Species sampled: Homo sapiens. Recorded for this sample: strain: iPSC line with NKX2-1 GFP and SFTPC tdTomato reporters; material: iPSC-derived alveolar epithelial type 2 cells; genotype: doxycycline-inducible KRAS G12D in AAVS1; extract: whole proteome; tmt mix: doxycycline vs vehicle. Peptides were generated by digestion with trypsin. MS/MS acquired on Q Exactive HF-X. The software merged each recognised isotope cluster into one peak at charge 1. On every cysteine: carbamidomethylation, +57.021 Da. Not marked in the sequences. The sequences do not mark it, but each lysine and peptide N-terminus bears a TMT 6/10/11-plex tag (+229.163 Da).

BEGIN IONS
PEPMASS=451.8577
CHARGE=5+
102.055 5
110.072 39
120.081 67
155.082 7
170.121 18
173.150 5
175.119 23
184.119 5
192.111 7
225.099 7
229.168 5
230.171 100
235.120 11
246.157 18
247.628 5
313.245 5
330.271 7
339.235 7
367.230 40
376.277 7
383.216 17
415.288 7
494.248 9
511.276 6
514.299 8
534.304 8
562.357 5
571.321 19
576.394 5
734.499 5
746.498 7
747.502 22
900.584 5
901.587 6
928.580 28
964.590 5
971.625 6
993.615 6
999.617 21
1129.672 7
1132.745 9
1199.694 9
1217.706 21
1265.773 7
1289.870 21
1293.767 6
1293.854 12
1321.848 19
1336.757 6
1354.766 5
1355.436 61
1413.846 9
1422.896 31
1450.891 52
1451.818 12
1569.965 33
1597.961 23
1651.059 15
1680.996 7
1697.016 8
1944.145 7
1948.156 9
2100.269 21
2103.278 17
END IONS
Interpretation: FKTEKEFM(ox)QHAR (confident, 99%)
Monoisotopic mass: 2254.2501 Da
Bond coverage: 9 of 11
Taxon: Homo sapiens
Order not shown by the fragments: F1-K2, T3-E4
Ion assignments: 102.055 [Imm-E], 110.072 [Imm-H], 120.081 [Imm-F], 175.119 [y1], 192.111 [y3^2], 230.171 [tag ion], 246.157 [y2], 247.628 [y4-17^2], 383.216 [y3], 494.248 [y4-17], 511.276 [y4], 734.499 [b2], 964.590 [b4], 1293.854 [a5], 1321.848 [b5], 1422.896 [a6], 1450.891 [b6], 1569.965 [a7], 1597.961 [b7], 1680.996 [b8-64]